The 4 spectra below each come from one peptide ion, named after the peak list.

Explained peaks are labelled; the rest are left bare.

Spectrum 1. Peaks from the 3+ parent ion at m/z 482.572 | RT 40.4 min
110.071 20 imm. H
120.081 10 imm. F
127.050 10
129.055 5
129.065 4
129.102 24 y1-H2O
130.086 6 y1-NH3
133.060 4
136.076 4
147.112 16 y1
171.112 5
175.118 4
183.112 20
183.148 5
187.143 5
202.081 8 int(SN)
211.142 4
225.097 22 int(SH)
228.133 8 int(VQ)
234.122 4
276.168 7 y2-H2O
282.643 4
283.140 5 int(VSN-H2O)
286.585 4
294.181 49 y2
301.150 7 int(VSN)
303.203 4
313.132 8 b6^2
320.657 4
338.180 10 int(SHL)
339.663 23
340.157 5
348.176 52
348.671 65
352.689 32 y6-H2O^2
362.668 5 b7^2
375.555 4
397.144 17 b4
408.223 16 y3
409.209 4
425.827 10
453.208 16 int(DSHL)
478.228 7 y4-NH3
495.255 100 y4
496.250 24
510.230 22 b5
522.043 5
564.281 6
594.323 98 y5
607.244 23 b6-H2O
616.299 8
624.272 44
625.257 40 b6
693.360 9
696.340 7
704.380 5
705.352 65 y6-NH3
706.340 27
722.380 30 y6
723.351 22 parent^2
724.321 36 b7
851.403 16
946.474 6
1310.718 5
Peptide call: GDSHLN[+0.9840]VQVSNFK, probability 0.99
Elemental formula: C62H96N18O22

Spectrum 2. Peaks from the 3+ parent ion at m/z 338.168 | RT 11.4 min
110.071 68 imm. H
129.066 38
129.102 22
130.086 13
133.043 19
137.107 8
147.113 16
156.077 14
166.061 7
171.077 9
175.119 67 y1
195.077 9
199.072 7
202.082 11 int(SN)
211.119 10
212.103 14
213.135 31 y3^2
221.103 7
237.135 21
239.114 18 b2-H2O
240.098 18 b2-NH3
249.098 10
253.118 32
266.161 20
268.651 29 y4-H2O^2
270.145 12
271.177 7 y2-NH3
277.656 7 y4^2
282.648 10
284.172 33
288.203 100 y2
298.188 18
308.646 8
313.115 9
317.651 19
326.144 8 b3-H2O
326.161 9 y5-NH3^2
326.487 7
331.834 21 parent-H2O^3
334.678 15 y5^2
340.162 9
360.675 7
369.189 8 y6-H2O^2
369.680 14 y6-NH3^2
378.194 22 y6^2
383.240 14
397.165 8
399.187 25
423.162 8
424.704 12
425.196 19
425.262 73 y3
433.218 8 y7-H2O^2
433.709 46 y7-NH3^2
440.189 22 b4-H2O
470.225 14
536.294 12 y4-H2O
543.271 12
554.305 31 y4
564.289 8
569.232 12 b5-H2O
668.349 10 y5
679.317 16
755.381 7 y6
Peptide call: QQSNEHLR isolated at M+1, probability 0.90
Elemental formula: C40H66N16O15

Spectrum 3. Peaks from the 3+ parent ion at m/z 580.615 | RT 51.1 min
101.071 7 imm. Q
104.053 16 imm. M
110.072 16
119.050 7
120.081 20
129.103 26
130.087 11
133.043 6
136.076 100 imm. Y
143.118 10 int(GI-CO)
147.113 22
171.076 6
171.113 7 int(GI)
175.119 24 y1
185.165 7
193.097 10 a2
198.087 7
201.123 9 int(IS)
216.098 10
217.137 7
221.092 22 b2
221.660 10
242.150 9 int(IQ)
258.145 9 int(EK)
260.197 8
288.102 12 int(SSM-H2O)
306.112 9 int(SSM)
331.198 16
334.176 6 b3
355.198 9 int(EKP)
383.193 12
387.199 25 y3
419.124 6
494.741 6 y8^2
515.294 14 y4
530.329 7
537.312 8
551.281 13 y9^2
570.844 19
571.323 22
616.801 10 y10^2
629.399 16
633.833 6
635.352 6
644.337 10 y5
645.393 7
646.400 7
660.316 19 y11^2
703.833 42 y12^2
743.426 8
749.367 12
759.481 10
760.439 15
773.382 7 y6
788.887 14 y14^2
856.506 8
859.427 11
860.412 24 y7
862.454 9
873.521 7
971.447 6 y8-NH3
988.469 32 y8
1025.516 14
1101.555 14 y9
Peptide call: YGISSMIQSQ[+0.9840]EKPDR, probability 0.98
Elemental formula: C73H118N20O27S
Probable second peptide in the scan: QSALMVNGVLK, 2+, precursor 580.33. Ions: y1 147.113, b2 216.098, y2 260.197, y5 530.329, y6 629.399, y7 760.439, y8 873.521

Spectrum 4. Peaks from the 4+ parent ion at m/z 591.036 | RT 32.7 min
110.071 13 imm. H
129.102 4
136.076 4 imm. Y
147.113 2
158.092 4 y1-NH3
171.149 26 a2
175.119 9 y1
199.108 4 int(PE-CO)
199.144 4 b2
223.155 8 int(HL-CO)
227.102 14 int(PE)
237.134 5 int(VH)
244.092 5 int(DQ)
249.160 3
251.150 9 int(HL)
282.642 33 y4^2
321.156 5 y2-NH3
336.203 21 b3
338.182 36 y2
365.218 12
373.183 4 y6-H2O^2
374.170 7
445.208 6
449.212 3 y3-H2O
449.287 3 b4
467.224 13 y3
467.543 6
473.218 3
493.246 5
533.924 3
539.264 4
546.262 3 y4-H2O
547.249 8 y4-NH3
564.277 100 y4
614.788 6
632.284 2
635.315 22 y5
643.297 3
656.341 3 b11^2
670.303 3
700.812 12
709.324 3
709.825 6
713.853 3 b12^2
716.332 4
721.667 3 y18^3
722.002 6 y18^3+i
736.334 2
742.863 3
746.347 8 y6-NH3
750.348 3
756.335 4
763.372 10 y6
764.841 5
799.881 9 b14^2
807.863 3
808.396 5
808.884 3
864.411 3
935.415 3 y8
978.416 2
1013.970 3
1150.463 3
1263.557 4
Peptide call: VVHLYRN[+0.9840]GKDQDGDQAPEYR, probability 0.90; VVHLYRNGKDQ[+0.9840]DGDQAPEYR, probability 0.10
Too few site-determining ions to place the modification firmly.
Elemental formula: C101H153N31O35

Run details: The sample was prepared from Homo sapiens. Protease for the digest: trypsin. Fragmentation was done with HCD.